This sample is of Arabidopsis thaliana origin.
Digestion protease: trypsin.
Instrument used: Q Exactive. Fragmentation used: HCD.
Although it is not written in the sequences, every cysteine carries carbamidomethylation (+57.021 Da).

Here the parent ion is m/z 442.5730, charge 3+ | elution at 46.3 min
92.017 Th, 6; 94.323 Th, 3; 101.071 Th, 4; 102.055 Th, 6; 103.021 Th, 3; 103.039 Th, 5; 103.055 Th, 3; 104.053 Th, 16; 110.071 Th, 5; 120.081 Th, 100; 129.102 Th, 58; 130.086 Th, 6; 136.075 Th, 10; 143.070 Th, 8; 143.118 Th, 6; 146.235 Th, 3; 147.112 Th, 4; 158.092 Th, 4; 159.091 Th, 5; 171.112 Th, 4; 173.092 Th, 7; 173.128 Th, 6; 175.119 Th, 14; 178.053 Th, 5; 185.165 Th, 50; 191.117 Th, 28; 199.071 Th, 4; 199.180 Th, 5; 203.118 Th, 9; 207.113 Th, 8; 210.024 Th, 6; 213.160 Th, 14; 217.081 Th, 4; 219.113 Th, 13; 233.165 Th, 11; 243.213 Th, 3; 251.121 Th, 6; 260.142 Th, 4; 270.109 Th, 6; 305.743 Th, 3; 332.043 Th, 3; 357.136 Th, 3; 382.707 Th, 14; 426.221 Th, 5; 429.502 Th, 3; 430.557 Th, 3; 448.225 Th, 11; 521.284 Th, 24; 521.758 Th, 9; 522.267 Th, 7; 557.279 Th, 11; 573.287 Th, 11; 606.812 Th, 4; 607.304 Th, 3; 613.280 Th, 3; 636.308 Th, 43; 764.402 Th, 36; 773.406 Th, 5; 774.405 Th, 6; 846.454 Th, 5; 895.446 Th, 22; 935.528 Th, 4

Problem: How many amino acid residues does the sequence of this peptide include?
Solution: Residue count: 11.

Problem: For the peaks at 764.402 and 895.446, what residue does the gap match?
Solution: With a residue mass of 131.040, methionine (M) matches the gap of 131.044.

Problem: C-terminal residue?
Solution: R, that is, arginine.

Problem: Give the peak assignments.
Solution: 120.081 imm(F), 185.165 a2, 636.308 y5, 764.402 y6, 191.117 internal-AF-CO, 521.284 y4, 895.446 y7, 104.053 imm(M), 175.119 y1, 213.160 b2, 382.707 y6^2, 219.113 internal-AF, 557.279 y9^2, 448.225 y7^2, 521.758 y8^2, 143.118 internal-VA-CO, 606.812 y10^2, 101.071 imm(Q), 158.092 y1-NH3, 260.142 internal-MK, 171.112 internal-VA

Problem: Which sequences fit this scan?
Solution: {"LVAFMKDFQAR": "99%"}

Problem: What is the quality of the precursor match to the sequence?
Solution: The theoretical m/z is 442.5727, which gives an error of +0.7 ppm.

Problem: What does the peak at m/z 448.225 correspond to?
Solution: The peak at m/z 448.225 comes from y7^2, that is, the last 7 residues (MKDFQAR), charge 2+.

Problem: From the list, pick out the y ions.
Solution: y1, y4, y5, y6, y7, y8, y9 and y10.

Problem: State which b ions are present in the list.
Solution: b2.